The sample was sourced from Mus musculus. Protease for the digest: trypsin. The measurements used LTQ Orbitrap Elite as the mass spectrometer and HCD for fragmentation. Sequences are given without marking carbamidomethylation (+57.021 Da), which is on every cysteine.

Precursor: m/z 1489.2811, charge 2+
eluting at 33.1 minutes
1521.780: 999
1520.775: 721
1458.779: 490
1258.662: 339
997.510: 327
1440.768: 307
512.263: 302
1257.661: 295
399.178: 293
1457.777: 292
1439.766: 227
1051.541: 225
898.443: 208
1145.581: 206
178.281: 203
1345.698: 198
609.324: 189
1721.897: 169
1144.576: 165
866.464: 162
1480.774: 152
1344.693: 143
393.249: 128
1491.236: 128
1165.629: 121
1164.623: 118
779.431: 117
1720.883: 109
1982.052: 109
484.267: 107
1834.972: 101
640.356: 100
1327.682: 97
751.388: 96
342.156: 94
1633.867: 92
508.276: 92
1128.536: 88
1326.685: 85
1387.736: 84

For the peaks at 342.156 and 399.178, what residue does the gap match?
Spacing 57.022 -> glycine (G), residue mass 57.021.

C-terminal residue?
Residue: lysine (K).

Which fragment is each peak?
393.249 y3 +FVK, 508.276 y4 +D, 609.324 y5 +T, 779.431 y7 +GI, 866.464 y8 +S, 1051.541 y10 +GQ, 1164.623 y11 +L, 1520.775 y14 +PCV, 1633.867 y15 +I, 1720.883 y16 +S, 342.156 b3 +GFH, 399.178 b4 +G, 512.263 b5 +I, 640.356 b6 +K, 898.443 b8 +EE, 997.510 b9 +V, 1144.576 b10 +F, 1257.661 b11 +L, 1344.693 b12 +S, 1457.777 b13 +I, 751.388 b7-H2O, 1326.685 b12-H2O, 1439.766 b13-H2O, 484.267 a5, 1480.774 parent-NH3++, 1145.581 b10 isotope, 1165.629 y11 isotope, 1258.662 b11 isotope, 1327.682 b12-H2O isotope, 1345.698 b12 isotope, 1440.768 b13-H2O isotope, 1458.779 b13 isotope, 1521.780 y14 isotope, 1721.897 y16 isotope

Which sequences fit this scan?
GFHGIKEEVFLSIPCVLGQSGITDFVK (prob. 99%)

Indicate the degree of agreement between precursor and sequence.
We calculate m/z 1489.2782, so the error is +1.9 ppm.

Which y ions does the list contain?
y3, y4, y5, y7, y8, y10, y11, y14, y15 and y16.